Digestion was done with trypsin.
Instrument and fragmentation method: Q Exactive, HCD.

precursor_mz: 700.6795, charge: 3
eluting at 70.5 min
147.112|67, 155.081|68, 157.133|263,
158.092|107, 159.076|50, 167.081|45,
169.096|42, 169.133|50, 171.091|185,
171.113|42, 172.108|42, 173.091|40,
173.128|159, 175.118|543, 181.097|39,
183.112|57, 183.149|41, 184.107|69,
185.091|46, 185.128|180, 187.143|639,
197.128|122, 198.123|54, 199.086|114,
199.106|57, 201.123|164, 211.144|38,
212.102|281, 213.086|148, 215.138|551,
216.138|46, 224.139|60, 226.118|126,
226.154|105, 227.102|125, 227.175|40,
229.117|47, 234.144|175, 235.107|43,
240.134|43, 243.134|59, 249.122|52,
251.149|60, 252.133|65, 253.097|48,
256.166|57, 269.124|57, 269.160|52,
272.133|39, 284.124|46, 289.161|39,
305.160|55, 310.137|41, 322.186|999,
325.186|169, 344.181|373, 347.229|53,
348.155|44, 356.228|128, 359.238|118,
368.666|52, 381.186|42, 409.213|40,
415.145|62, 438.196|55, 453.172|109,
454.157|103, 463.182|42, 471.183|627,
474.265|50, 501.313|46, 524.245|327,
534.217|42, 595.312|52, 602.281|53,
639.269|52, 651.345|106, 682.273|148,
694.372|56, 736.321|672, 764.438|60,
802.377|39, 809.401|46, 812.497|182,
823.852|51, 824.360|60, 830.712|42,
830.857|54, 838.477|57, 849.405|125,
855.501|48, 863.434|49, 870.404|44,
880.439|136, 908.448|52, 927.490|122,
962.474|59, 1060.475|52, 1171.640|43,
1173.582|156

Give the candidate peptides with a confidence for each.
TLEIPGNSDPNIIPDSDFR
ID confidence: firm, 99%

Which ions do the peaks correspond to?
int PG at 155.08, y1-NH3 at 158.09, y1 at 175.12, int IP-CO at 183.15, int PN-CO at 184.11, int DP-CO at 185.09, a2 at 187.14, b2-H2O at 197.13, int IP at 211.14, int PN at 212.10, int DP at 213.09, b2 at 215.14, int II at 227.18, int LE at 243.13, int PGN at 269.12, y2-NH3 at 305.16, y2 at 322.19, int PNI at 325.19, b3 at 344.18, y6^2 at 368.67, int PDSD at 415.15, int PGNSD at 471.18, y4 at 524.25, y5 at 639.27, y6 at 736.32, y7 at 849.41, y16-NH3^2 at 870.40, y10 at 1173.58